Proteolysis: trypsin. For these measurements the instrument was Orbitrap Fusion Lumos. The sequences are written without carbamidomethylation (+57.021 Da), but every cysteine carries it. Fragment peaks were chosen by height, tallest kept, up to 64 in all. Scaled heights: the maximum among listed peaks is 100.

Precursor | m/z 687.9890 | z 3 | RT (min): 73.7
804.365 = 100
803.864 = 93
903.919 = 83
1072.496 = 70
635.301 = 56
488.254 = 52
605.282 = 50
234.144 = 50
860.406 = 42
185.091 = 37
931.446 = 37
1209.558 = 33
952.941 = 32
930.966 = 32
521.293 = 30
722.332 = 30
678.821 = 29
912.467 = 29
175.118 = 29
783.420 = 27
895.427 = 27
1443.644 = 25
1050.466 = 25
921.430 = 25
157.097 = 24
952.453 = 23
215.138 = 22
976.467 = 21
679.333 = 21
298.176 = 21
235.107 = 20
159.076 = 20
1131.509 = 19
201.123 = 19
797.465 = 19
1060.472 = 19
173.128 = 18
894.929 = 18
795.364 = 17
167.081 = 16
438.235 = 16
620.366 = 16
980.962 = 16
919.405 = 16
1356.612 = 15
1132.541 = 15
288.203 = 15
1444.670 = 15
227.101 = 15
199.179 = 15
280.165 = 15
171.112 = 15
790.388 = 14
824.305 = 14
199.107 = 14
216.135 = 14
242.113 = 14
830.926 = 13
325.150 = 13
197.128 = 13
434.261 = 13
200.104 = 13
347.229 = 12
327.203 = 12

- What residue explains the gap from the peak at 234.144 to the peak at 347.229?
  The match is leucine or isoleucine (L/I): gap 113.085, residue mass 113.084.

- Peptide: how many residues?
  Residues: 18.

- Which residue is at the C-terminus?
  Lysine, i.e. K.

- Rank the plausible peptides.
  TGPSIYSFHCEYVSSLSK
Probability correct: 99%
Could also be: none

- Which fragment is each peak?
  157.097 int PS-CO | 159.076 b2 | 167.081 int PS-H2O | 173.128 int SI-CO | 185.091 int PS | 201.123 int SI | 216.135 y2-H2O | 234.144 y2 | 235.107 int SF | 242.113 int GPS | 280.165 int PSI-H2O | 298.176 int PSI | 325.150 b4-H2O | 347.229 y3 | 434.261 y4 | 438.235 b5-H2O | 521.293 y5 | 605.282 y10++ | 620.366 y6 | 635.301 y16+++ | 678.821 y11++ | 722.332 y12++ | 783.420 y7 | 795.364 y13-NH3++ | 803.864 y13++ | 804.365 y13++ M+1 | 860.406 y14++ | 894.929 y15-H2O++ | 895.427 y8-NH3 | 903.919 y15++ | 912.467 y8 | 952.453 y16++ | 980.962 y17++ | 1072.496 y9 | 1209.558 y10 | 1356.612 y11 | 1443.644 y12